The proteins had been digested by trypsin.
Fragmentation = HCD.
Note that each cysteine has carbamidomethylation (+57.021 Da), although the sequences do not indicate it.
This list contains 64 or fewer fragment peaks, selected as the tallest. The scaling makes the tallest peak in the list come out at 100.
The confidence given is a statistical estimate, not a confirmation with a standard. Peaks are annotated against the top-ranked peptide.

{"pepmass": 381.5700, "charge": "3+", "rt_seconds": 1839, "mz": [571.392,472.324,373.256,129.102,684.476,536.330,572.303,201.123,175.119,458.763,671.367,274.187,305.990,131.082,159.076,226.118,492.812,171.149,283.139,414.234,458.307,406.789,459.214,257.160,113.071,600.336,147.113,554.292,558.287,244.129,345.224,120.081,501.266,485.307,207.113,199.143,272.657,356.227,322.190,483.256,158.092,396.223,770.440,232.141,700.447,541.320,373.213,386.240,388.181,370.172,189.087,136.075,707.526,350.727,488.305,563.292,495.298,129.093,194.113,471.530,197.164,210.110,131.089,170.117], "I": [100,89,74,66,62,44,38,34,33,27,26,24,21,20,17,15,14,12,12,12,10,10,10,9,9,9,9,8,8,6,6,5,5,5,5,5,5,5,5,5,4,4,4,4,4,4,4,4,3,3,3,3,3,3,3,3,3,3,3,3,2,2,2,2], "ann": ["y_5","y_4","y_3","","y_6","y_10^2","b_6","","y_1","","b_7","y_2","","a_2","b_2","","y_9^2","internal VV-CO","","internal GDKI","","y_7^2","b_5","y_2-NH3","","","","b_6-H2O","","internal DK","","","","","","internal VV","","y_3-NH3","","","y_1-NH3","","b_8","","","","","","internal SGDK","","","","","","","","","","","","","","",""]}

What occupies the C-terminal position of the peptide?
Arginine [R].

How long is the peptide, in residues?
Residue count: 11.

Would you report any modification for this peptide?
None to report.

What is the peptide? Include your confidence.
{"ASGDKIVVVVR": 0.90}